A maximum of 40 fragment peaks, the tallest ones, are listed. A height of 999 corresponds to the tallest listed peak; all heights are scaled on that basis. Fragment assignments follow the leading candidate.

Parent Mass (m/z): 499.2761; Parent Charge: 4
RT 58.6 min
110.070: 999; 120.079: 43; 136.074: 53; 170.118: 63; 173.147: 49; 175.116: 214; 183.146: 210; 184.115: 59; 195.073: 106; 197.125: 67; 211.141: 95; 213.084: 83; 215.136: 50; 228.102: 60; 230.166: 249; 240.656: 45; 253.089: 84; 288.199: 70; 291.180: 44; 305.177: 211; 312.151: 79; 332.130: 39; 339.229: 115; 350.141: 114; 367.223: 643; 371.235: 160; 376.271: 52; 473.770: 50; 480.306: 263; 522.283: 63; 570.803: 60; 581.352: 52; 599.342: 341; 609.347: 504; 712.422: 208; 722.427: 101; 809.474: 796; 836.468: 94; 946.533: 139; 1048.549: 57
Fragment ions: 175.116 -> y1 | 288.199 -> y2 | 371.235 -> y3 | 599.342 -> y5 | 712.422 -> y6 | 809.474 -> y7 | 946.533 -> y8 | 473.770 -> y8(2+) | 367.223 -> b1 | 184.115 -> b1(2+) | 480.306 -> b2 | 240.656 -> b2(2+) | 609.347 -> b3 | 305.177 -> b3(2+) | 722.427 -> b4 | 836.468 -> b5 | 1048.549 -> b7 | 570.803 -> y10-H2O(2+) | 339.229 -> a1 | 581.352 -> a3 | 183.146 -> int(PI-CO) | 197.125 -> int(T(-18.01)L) | 211.141 -> int(PI) | 213.084 -> int(PD) | 253.089 -> int(DH) | 312.151 -> int(VET(-18.01)) | 350.141 -> int(PDH) | 522.283 -> int(PIVET(-18.01)) | 110.070 -> Imm-H | 230.166 -> cleaved tag
Possible peptides:
- (+229.16)-HLEINPDHPIVET(-18.01)LR: 90%
Modifications: a TMT 6/10/11-plex tag on the N-terminus and dehydration on T13; Formula: C87[13C]4H145N24[15N]O25; Theoretical neutral mass: 1993.0948 Da; Mass error: -9.8 ppm; Explained intensity: 92%; Bond coverage: 12 of 14; Protein's organism: Mus musculus; Order not fixed by the main ion series: P6-D7, V11-E12

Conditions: The sample was taken from Mus musculus. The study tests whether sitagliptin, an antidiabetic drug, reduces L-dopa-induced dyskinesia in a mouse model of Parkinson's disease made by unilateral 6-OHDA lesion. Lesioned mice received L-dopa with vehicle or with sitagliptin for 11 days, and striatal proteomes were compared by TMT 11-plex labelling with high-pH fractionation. Recorded for this sample: run type: fraction series; material: striatum; mixed conditions: vehicle + L-dopa and sitagliptin + L-dopa; fraction: fraction 09. Digestion was done with trypsin. Instrument: Orbitrap Exploris 240 (fragmentation by HCD).